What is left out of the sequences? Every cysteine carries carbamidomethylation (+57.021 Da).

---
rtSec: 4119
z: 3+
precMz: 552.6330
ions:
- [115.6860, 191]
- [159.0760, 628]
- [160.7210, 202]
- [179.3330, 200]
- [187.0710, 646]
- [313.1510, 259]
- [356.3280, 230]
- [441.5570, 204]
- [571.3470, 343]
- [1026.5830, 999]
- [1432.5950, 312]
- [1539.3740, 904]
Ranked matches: {"DAGATTIPETKPEVVK": 0.60}
Neutral mass: 1654.877 Da
Marked peaks: 159.0760 = a2, 187.0710 = b2, 571.3470 = y5, 1026.5830 = y9

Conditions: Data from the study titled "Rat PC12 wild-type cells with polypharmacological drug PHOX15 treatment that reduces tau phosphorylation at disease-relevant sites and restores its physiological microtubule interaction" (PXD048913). The sample was sourced from Rattus norvegicus. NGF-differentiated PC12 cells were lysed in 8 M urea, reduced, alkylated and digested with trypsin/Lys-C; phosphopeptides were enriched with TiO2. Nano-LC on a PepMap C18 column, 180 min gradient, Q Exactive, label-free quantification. Cleaved with trypsin. Instrument for these spectra: Q Exactive.